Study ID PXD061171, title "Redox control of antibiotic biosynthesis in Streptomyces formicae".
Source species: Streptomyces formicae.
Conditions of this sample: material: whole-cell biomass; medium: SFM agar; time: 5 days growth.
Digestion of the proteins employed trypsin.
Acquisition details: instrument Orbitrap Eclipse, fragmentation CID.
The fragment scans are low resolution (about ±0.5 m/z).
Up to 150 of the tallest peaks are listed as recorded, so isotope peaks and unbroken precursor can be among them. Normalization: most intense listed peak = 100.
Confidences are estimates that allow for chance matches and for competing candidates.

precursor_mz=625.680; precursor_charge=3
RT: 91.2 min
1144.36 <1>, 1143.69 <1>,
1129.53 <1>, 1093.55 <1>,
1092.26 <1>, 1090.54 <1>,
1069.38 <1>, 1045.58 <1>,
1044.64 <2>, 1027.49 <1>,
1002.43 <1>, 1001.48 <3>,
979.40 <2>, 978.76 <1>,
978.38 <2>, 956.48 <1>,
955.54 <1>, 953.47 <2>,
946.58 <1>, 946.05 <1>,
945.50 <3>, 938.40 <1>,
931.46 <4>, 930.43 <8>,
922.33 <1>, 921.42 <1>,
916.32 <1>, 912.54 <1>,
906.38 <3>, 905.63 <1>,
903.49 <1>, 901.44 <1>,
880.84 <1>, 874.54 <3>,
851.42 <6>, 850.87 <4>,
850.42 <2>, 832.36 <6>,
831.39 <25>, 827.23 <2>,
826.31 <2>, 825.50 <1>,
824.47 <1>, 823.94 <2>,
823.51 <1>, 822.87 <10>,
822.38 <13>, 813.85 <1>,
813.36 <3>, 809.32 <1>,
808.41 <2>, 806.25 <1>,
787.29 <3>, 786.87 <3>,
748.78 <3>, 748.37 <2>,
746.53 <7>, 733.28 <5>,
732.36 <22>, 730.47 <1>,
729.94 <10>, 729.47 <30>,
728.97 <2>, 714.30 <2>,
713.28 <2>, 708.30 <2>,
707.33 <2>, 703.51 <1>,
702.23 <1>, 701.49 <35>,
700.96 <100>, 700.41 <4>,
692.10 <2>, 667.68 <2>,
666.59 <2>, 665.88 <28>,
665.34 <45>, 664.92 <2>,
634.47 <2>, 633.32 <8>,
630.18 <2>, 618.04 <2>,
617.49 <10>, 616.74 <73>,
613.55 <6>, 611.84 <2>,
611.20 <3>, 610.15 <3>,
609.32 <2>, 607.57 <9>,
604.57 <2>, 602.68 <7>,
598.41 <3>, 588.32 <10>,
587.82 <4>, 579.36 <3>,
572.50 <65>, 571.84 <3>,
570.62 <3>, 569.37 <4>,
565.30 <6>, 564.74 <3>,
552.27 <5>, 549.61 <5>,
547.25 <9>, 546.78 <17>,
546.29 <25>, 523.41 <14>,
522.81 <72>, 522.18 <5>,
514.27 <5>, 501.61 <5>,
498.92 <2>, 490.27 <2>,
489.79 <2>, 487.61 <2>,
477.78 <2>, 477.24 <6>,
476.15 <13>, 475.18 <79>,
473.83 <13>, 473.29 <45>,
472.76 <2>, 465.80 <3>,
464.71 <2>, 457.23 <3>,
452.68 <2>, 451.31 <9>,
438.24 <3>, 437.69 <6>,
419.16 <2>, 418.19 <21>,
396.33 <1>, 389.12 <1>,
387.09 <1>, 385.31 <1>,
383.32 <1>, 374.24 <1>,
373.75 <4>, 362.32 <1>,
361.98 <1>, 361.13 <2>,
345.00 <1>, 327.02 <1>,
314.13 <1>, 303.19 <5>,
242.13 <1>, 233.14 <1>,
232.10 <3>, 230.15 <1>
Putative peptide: [TMTpro]-TGAVIQAVVDAAGDAGR
Conf.: 99%
Chemical formula: C73[13C]7H136N22[15N]2O27
Theoretical neutral mass: 1874.0182 Da
Explained intensity: 58%
Cleavages seen: 12 of 16
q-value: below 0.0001
Source protein: DUF541 domain-containing protein (KY5_7156, A0A291QL26)
Residues: 141-157
Organism: Streptomyces formicae
Measured neutral mass: 1874.018 Da
Order not shown by the fragments: T1-V4, G16-R17
Fragment assignments: 232.10 y(2); 303.19 y(3); 418.19 y(4); 475.18 y(5); 546.29 y(6); 617.49 y(7); 732.36 y(8); 831.39 y(9); 930.43 y(10); 465.80 y(10) 2+; 1001.48 y(11); 565.30 y(12) 2+; 633.32 b(4); 746.53 b(5); 874.54 b(6); 945.50 b(7); 473.29 b(7) 2+; 522.81 b(8) 2+; 572.50 b(9) 2+; 665.34 b(11) 2+; 700.96 b(12) 2+; 729.47 b(13) 2+; 822.38 b(15) 2+; 419.16 y(4) isotope; 476.15 y(5) isotope; 634.47 b(4) isotope; 733.28 y(8) isotope; 832.36 y(9) isotope; 931.46 y(10) isotope; 1002.43 y(11) isotope